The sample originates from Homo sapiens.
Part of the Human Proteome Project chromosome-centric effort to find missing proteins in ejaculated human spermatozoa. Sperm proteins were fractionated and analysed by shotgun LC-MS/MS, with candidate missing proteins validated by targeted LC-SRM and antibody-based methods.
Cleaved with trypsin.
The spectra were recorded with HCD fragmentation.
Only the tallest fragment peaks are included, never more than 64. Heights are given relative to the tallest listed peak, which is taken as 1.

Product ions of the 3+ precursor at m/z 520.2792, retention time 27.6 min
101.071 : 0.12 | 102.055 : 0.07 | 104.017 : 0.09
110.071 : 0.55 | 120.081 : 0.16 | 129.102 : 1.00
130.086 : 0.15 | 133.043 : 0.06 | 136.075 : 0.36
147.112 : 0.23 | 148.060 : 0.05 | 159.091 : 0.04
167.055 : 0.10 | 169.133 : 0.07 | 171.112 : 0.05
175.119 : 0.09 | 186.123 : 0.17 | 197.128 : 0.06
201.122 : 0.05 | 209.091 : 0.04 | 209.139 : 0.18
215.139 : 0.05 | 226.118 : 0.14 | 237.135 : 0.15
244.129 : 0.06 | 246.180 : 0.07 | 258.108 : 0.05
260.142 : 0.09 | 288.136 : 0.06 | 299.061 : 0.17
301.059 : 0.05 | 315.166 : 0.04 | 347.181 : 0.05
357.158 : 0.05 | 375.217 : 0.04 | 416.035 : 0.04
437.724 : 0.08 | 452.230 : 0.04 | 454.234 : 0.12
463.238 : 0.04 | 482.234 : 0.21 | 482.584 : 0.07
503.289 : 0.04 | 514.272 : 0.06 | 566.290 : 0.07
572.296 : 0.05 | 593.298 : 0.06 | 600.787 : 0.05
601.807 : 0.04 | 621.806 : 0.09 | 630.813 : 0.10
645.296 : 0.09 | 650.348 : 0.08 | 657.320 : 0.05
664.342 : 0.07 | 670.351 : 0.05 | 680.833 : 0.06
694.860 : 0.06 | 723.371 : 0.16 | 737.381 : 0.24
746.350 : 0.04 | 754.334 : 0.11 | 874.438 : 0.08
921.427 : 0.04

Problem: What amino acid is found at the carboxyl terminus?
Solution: K, lysine.

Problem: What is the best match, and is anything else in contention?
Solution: LGKESGLHSFEQVK
Match probability: 0.99

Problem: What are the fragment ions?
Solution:
- 101.07: Imm-Q
- 102.06: Imm-E
- 110.07: Imm-H
- 120.08: Imm-F
- 129.10: y1-H2O+
- 130.09: y1-NH3+
- 147.11: y1+
- 171.11: b2+
- 246.18: y2+
- 315.17: int GKE
- 437.72: y7++
- 482.58: y13+++
- 514.27: parent-H2O+++
- 566.29: y10++
- 593.30: b11++
- 621.81: y11-H2O++
- 630.81: y11++
- 650.35: y5+
- 657.32: b12++
- 694.86: y12++
- 723.37: y13++
- 737.38: y6+
- 874.44: y7+